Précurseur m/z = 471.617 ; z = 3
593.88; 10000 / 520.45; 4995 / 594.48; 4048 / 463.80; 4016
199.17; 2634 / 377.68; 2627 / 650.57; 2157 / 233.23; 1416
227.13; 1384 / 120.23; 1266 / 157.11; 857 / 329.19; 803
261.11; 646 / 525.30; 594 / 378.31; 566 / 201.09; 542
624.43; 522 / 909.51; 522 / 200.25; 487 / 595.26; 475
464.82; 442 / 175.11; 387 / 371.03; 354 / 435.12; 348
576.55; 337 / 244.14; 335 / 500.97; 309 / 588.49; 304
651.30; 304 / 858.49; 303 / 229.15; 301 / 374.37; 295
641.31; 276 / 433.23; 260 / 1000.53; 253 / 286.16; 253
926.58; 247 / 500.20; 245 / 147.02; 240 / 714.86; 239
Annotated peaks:
y1 +R 175.11
y3 +PG 329.19
y9 926.58
y9^2 463.80
y10^2 +L 520.45
y11^2 +F 593.88
y12^2 +L 650.57
b2 +IL 227.13
b3 +F 374.37
y1-18 157.11
y5-17 525.30
y9-17 909.51
a2 199.17
y7^2 or b7-18^2 377.68
imm F 120.23
Call: ILFLGDIVGRPGR
Confidence in the match: near certain, 99%
Elemental formula: C65H109N19O16; Monoisotopic mass: 1411.8300 Da; Explained intensity: 70%; Backbone bonds with an ion: 6 of 12; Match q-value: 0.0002; Observed mass: 1411.829 Da; Order not shown by the fragments: G5-R10, P11-G12

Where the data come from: organism=Methylorubrum extorquens PA1. Sample details: strain: PA1; material: bacterial cells. For digestion, trypsin was used. Precursors were fragmented using HCD; instrument: Orbitrap Fusion. MS2 resolution: low (0.5 m/z tolerance).